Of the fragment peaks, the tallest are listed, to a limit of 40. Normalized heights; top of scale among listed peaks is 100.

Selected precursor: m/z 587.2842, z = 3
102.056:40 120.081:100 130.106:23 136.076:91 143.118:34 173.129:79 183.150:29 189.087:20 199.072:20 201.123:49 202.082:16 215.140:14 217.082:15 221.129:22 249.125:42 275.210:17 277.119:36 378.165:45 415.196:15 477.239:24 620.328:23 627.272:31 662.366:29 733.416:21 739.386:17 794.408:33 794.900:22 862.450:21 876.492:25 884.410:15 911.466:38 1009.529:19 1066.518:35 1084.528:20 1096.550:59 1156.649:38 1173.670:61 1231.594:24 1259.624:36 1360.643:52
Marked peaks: {"y2": 275.210, "y5": 620.328, "y6": 733.416, "y7": 862.450, "y8": 1009.529, "y9": 1096.550, "y10": 1259.624, "b3": 202.082, "internal SFEL": 477.239, "Imm-E": 102.056, "Imm-F": 120.081, "Imm-Y": 136.076}
Possible sequences:
1. GGSEGIYSFELDTEKK 0.99
Elemental formula: C77H118N18O29; Error: -0.2 ppm; Bonds covered: 8 of 15; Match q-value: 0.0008; Source protein: 6-phosphogluconolactonase (pgl, O34499); Position in protein: 14-29; Residues whose order the peaks leave open: G1-S3, E4-I6, D12-E14

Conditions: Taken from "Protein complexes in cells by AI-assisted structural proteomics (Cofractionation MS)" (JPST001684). Organism: Bacillus subtilis subsp. subtilis str. 168. Experimental condition: strain: 168. The protease here was trypsin. MS/MS acquired on Q Exactive.